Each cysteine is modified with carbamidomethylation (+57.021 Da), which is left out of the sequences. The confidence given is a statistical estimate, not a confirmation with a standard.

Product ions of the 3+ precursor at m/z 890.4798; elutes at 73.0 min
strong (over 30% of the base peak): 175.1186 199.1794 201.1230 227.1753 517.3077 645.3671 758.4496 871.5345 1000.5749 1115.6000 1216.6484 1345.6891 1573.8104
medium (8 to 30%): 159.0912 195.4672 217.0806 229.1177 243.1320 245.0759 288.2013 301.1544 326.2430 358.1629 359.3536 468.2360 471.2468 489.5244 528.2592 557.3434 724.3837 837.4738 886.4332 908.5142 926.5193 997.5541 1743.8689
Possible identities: {"ILVLDEATAAVDLETDELIQQTIR": "almost certain, 99%"}
Modifications: none
Elemental formula: C116H197N29O42
Calculated monoisotopic mass: 2668.4171 Da
Precursor error: +0.2 ppm
Explained intensity: 86%
Neutral mass: 2668.418 Da
Peak annotations: 175.12 [y1], 288.20 [y2], 517.31 [y4], 645.37 [y5], 758.45 [y6], 871.53 [y7], 1000.57 [y8], 1115.60 [y9], 1216.65 [y10], 1345.69 [y11], 1573.81 [y13], 227.18 [b2], 326.24 [b3], 926.52 [b9], 997.55 [b10], 837.47 [b8-H2O], 908.51 [b9-H2O], 199.18 [a2], 201.12 [internal LD-CO], 217.08 [internal TD], 229.12 [internal LD], 243.13 [internal LE], 245.08 [internal DE], 358.16 [internal LDE], 471.25 [internal DELI]

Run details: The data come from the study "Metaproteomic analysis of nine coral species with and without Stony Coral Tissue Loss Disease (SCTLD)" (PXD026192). The sample: organism: Dichocoenia stokesii; material: coral nubbin (tissue with skeleton). Proteins were cut into peptides with trypsin. Acquired on Orbitrap Fusion Lumos.